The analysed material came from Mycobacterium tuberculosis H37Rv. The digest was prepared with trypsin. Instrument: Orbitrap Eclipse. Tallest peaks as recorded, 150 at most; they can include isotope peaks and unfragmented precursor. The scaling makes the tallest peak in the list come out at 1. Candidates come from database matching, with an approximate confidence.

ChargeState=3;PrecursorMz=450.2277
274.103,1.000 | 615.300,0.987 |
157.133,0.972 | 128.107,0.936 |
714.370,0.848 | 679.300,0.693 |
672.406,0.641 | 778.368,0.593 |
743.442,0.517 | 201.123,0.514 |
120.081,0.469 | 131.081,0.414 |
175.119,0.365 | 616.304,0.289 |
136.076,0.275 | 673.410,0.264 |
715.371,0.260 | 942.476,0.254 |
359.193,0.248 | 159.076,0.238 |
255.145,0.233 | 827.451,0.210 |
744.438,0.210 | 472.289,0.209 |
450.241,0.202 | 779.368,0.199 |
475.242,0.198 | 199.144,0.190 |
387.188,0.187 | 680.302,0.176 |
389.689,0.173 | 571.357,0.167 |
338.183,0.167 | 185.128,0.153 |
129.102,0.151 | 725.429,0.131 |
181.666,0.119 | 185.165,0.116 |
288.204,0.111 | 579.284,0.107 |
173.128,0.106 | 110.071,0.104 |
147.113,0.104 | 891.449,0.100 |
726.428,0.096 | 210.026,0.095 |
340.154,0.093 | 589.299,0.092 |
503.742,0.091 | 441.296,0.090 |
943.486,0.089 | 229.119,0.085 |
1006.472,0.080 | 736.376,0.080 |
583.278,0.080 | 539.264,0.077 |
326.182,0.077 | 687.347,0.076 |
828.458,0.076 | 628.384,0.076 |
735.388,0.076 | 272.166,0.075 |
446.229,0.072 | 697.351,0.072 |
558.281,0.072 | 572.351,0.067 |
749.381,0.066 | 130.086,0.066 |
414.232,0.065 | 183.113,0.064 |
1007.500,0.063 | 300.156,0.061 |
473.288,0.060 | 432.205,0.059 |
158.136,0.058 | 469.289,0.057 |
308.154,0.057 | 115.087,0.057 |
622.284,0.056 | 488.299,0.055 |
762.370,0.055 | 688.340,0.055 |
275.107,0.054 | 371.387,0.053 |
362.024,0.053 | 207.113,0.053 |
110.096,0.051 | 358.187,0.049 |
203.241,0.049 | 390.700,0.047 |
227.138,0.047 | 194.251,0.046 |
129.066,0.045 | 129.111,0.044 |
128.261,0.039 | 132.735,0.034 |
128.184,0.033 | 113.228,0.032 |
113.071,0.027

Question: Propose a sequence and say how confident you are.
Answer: ALSADIVGM(ox)HYR
Match probability: 0.99

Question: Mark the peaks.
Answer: 175.119 = y1; 338.183 = y2; 475.242 = y3; 622.284 = y4; 679.300 = y5; 340.154 = y5++; 778.368 = y6; 389.689 = y6++; 891.449 = y7; 446.229 = y7++; 1006.472 = y8; 503.742 = y8++; 539.264 = y9++; 185.128 = b2; 272.166 = b3; 558.281 = y4-CH4SO; 615.300 = y5-CH4SO; 308.154 = y5-CH4SO++; 714.370 = y6-CH4SO; 827.451 = y7-CH4SO; 414.232 = y7-CH4SO++; 942.476 = y8-CH4SO; 157.133 = a2; 274.103 = SAD internal; 300.156 = ADI internal; 387.188 = LSAD internal; 110.071 = imm. H; 136.076 = imm. Y; 158.136 = a2 M+1; 275.107 = SAD internal M+1; 616.304 = y5-CH4SO M+1; 680.302 = y5 M+1; 715.371 = y6-CH4SO M+1; 779.368 = y6 M+1; 828.458 = y7-CH4SO M+1; 943.486 = y8-CH4SO M+1

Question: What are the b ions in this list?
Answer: b2 and b3.

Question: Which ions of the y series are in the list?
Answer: y1, y2, y3, y4, y5, y6, y7, y8 and y9.